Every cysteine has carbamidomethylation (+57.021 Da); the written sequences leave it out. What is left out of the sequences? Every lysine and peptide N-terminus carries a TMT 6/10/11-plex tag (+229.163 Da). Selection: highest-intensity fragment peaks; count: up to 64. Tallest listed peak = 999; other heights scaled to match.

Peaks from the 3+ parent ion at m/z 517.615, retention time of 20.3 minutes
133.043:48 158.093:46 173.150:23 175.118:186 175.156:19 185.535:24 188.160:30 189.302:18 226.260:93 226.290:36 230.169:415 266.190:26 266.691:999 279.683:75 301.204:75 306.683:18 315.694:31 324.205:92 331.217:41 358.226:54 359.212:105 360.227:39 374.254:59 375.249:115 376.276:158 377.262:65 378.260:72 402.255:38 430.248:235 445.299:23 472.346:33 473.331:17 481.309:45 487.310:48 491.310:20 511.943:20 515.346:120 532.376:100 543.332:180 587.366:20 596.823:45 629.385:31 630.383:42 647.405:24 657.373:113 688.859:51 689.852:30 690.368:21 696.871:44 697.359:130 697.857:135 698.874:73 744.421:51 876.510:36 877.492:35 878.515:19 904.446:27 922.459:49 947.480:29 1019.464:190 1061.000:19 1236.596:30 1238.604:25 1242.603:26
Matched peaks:
175.12  y1+ +R
532.38  y2+ +K
266.69  y2++
647.41  y3+ +N(deam)
324.21  y3++
596.82  y8++
359.21  b1+ +E
430.25  b2+ +A
543.33  b3+ +L
657.37  b4+ +N
904.45  b6+ +SC
1019.46  b7+ +N(deam)
688.86  b8++ +K
158.09  y1-NH3+
630.38  y3-NH3+
315.69  y3-NH3++
331.22  a1+
402.26  a2+
515.35  a3+
629.39  a4+
511.94  prec-NH3+++
133.04  imm C(cam)
230.17  cleaved tag
Top hit: EALNSCN(deam)KR (very high, 99%)
Mods: deamidation on N7
Molecular formula: C58[13C]8H113N17[15N]2O21S
Matched intensity: 62%
Bonds covered: 7 of 8
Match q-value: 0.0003
Protein match: Nucleolin (NCL, P19338)
Location: 538-546
Taxon: Homo sapiens
Neutral mass: 1549.823 Da

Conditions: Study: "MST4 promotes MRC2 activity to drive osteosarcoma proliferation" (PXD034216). Taxonomy: Homo sapiens. The study examines how the kinase MST4 drives osteosarcoma cell proliferation. SaOS-2 osteosarcoma cells overexpressing MST4 were compared with empty-vector control cells (three dish replicates each) by TMT-labelled quantitative proteomics, with follow-up PRM validation and siRNA knockdown of candidate proteins. Sample details: strain: SaOS-2; material: osteosarcoma cells; tmt mix: MST4 overexpression and empty vector control, three replicates each. Enzyme: trypsin. Instrument used: Orbitrap Fusion. Fragmentation used: HCD.